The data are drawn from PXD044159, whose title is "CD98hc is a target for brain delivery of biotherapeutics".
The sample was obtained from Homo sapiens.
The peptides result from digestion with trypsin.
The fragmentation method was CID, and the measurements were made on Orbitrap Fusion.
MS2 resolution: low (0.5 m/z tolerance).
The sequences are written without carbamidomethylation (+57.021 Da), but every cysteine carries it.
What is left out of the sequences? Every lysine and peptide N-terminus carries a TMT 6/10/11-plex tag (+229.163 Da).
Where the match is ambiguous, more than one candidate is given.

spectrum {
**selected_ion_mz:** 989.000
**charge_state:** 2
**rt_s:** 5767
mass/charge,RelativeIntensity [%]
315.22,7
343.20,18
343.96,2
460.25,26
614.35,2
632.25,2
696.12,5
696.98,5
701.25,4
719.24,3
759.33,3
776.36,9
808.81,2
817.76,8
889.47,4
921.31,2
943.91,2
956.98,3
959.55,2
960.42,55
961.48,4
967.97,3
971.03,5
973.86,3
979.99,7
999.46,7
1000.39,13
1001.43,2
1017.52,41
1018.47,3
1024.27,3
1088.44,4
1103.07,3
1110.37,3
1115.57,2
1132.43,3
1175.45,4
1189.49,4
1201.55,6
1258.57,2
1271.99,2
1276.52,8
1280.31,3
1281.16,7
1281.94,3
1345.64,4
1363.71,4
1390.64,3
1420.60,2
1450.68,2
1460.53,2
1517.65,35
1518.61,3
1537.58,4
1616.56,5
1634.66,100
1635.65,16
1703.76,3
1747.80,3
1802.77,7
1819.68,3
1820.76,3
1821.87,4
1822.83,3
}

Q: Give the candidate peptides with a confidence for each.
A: LPSSSSGDQLGSGDWVR - 99%

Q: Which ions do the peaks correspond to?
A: a1 = 315.22, b1 = 343.20, y3 = 460.25, b4 = 614.35, y5 = 632.25, y6 = 719.24, y7-NH3 = 759.33, y7 = 776.36, y16-H2O++ = 808.81, y16++ = 817.76, y8 = 889.47, b8 = 960.42, b8 isotope = 961.48, precursor-H2O++ = 979.99, y9-H2O = 999.46, y9-NH3 = 1000.39, y9-NH3 isotope = 1001.43, y9 = 1017.52, y9 isotope = 1018.47, b9 = 1088.44, y10 = 1132.43, y11 = 1189.49, b10 = 1201.55, y12 = 1276.52, y14 = 1450.68, b14 = 1517.65, b14 isotope = 1518.61, y15 = 1537.58, y16 = 1634.66, y16 isotope = 1635.65, b15 = 1703.76, b16 = 1802.77

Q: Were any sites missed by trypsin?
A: No, none.

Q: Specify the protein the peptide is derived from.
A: Beta-sarcoglycan (SGCB, Q16585), residues 268 to 284.